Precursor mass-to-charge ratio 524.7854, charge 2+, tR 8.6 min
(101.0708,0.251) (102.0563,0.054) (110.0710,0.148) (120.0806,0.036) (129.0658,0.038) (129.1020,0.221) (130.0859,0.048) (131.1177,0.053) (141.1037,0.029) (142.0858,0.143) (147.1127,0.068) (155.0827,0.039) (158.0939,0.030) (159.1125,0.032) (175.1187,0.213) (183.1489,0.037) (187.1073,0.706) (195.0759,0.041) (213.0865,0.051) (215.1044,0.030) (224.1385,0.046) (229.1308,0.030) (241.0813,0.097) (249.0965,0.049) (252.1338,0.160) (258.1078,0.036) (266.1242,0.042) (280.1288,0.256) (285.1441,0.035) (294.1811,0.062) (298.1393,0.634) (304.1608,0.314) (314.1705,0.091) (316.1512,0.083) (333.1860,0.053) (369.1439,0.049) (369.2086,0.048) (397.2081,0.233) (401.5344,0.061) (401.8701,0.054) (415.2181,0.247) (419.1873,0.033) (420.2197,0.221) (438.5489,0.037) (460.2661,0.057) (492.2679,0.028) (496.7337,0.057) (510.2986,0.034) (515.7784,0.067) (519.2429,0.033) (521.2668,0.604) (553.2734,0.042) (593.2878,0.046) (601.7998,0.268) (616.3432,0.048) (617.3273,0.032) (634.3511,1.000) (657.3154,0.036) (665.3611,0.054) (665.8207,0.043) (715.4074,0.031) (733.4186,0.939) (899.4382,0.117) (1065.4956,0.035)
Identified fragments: 175.1187 [y1] | 333.1860 [y3] | 420.2197 [y4] | 521.2668 [y5] | 634.3511 [y6] | 733.4186 [y7] | 460.2661 [y8++] | 316.1512 [b2] | 415.2181 [b3] | 158.0939 [y1-NH3] | 229.1308 [y2-NH3] | 252.1338 [y5-H2O++] | 616.3432 [y6-H2O] | 617.3273 [y6-NH3] | 715.4074 [y7-H2O] | 298.1393 [b2-H2O] | 397.2081 [b3-H2O] | 102.0563 [a1] | 515.7784 [p-H2O++]
Peptide: EK[+58.0055]VLTSSAR
Posterior probability: 0.75
Other contenders: none

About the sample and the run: Proteins were digested with trypsin. MS/MS acquired on Orbitrap Exploris 480.